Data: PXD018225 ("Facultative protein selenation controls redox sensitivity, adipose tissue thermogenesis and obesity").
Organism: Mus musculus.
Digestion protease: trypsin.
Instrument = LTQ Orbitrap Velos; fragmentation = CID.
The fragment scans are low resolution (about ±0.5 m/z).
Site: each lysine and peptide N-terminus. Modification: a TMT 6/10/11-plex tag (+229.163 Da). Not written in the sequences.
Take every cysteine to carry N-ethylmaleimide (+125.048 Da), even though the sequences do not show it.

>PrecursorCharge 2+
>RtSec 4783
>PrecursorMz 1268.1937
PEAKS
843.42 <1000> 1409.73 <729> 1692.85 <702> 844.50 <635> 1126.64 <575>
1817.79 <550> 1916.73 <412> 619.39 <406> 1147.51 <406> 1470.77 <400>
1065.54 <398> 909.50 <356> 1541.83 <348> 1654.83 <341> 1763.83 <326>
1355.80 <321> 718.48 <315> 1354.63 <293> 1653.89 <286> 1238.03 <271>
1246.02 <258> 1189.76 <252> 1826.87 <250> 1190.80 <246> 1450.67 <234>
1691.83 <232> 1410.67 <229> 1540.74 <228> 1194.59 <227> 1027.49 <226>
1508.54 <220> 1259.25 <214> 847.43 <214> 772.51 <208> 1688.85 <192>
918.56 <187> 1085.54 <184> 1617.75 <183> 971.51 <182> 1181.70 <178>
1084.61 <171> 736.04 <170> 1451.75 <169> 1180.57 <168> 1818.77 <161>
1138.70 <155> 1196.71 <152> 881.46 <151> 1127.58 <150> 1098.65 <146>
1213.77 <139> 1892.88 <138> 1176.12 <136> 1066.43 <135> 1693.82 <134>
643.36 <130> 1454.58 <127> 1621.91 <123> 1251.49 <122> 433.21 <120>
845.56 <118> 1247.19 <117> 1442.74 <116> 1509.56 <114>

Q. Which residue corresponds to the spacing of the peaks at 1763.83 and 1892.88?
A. Observed difference: 129.05. Matching residue: glutamate (E). Residue mass: 129.04.

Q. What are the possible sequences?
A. RQEEAALVSQEFAEVWGK (secure)

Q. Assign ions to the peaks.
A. [(843.42, "b5"), (1409.73, "y10"), (1692.85, "y13"), (844.50, "b5 13C"), (1126.64, "b8"), (1817.79, "b14"), (619.39, "y3"), (1470.77, "b11"), (1065.54, "y7"), (909.50, "b14(2+)"), (1763.83, "y14"), (718.48, "y4"), (1410.67, "y10 13C"), (1194.59, "y8"), (1027.49, "b7"), (1259.25, "p-H2O(2+)"), (847.43, "y5"), (772.51, "b4"), (1688.85, "b13"), (918.56, "y6"), (1617.75, "b12"), (736.04, "b11(2+)"), (1818.77, "b14 13C"), (1196.71, "b9-NH3"), (1127.58, "b8 13C"), (1098.65, "a8"), (1213.77, "b9"), (1892.88, "y15"), (1066.43, "y7 13C"), (1693.82, "y13 13C"), (643.36, "b3"), (1621.91, "y12"), (433.21, "y2"), (1442.74, "a11")]

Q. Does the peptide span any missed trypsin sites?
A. The number of missed sites is 1: after R1.

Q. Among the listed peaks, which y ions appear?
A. y2, y3, y4, y5, y6, y7, y8, y10, y12, y13, y14 and y15.